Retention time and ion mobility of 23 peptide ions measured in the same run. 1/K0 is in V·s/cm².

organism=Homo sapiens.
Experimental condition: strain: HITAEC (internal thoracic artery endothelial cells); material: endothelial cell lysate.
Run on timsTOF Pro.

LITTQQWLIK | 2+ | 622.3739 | 27.4 min | 0.936
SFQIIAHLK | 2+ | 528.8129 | 21.0 min | 0.889
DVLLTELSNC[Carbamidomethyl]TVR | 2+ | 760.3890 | 28.8 min | 1.032
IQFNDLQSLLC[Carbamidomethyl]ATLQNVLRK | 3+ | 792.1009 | 47.0 min | 1.022
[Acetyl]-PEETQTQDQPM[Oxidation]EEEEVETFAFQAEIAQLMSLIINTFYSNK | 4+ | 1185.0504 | 47.7 min | 1.069
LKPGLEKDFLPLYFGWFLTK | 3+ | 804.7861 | 44.4 min | 0.965
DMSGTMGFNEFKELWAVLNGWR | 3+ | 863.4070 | 47.1 min | 1.084
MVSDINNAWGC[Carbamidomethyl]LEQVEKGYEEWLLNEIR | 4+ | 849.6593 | 46.9 min | 1.046
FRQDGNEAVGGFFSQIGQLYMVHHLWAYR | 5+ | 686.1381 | 40.9 min | 0.935
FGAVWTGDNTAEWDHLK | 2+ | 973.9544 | 27.8 min | 1.167
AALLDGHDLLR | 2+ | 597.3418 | 21.7 min | 0.968
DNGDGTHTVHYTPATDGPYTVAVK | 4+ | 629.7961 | 18.1 min | 0.925
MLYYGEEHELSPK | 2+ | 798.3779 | 17.3 min | 1.084
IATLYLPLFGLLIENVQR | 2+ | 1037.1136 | 47.3 min | 1.220
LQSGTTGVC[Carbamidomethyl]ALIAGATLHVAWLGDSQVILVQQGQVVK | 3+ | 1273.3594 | 46.1 min | 1.234
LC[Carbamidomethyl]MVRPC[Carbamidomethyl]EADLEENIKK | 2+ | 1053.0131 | 19.5 min | 1.185
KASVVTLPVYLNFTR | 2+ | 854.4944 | 32.3 min | 1.093
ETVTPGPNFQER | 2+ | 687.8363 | 14.4 min | 0.953
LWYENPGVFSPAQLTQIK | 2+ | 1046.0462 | 37.1 min | 1.199
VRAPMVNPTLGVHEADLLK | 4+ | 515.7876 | 25.1 min | 0.877
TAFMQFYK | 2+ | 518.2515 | 23.7 min | 0.864
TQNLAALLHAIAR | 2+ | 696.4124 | 33.5 min | 1.059
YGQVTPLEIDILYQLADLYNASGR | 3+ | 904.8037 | 47.1 min | 1.098